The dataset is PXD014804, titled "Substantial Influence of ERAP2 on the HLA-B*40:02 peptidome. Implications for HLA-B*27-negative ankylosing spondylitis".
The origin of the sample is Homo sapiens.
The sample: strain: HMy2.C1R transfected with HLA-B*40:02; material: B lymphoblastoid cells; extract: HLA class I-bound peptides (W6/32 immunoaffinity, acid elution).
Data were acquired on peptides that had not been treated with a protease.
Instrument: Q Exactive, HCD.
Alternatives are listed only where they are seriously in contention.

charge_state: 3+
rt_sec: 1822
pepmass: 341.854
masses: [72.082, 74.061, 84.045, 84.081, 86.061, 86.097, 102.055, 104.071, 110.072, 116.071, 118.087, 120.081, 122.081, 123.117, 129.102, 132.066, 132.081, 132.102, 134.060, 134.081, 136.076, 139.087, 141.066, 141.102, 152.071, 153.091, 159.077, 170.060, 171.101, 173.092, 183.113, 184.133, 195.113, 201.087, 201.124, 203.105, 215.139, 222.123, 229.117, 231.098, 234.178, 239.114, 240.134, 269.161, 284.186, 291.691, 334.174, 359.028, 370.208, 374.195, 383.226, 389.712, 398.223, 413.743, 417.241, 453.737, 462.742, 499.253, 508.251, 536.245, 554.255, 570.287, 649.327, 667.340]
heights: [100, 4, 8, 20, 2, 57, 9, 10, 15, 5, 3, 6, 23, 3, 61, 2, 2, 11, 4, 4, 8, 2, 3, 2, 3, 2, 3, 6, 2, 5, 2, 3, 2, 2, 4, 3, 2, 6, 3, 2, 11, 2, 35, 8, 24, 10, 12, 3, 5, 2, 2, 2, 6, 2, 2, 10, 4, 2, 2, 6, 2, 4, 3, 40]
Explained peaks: {"132.102": "y1", "269.161": "y2", "370.208": "y3", "499.253": "y4", "570.287": "y5", "667.340": "y6", "334.174": "y6 2+", "398.223": "y7 2+", "462.742": "y8 2+", "229.117": "b2", "649.327": "y6-H2O", "389.712": "y7-NH3 2+", "453.737": "y8-H2O 2+", "201.124": "a2", "173.092": "internal-AE-CO", "201.087": "internal-AE", "231.098": "internal-ET", "239.114": "internal-TH", "536.245": "internal-PAETH", "72.082": "Imm-V", "74.061": "Imm-T", "84.045": "Imm-E-H2O", "84.081": "Imm-K-NH3", "86.097": "Imm-L/I", "102.055": "Imm-E", "110.072": "Imm-H"}
Sequence: VEKPAETHL (prob. 99%)
Modifications: none
Calculated monoisotopic mass: 1022.5397 Da
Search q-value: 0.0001
Species: Homo sapiens
Observed mass: 1022.540 Da
Order taken from the database: none